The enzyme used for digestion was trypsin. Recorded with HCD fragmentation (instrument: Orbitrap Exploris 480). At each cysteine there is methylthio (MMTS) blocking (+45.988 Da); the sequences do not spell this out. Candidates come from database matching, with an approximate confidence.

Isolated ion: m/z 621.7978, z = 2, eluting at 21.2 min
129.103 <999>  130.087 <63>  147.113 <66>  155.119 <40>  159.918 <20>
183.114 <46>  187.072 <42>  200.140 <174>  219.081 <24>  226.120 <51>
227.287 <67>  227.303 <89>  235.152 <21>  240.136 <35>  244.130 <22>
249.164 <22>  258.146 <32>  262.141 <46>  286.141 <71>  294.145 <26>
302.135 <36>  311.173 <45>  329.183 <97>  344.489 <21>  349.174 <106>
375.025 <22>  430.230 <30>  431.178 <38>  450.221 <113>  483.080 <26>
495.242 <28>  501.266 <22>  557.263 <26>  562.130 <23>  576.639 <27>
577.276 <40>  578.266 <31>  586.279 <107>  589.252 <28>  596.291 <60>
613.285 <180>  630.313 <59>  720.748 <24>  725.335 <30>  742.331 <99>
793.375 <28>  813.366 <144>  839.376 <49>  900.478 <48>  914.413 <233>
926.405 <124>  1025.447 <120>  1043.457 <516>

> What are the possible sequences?
AKETAEYTSDK (very high, 99%)

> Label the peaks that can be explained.
y1-H2O+ 129.103; y1-NH3+ 130.087; y1+ 147.113; b2-NH3+ 183.114; b2+ 200.140; internal-KE-H2O 240.136; y2-H2O+ 244.130; internal-KE 258.146; y2+ 262.141; internal-ETA 302.135; b3-H2O+ 311.173; b3+ 329.183; y3+ 349.174; b4+ 430.230; internal-ETAE 431.178; y4+ 450.221; b5+ 501.266; y10-H2O++ 577.276; y10++ 586.279; y5+ 613.285; b6+ 630.313; y6+ 742.331; b7+ 793.375; y7+ 813.366; y8+ 914.413; y9-H2O+ 1025.447; y9+ 1043.457

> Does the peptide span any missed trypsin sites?
n = 1; after K2.

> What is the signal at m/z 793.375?
Peak at m/z 793.375, assigned b7+: the first 7 residues (AKETAEY), charge 1+.

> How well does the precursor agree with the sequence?
The calculated m/z is 621.7961, so the error is +2.8 ppm.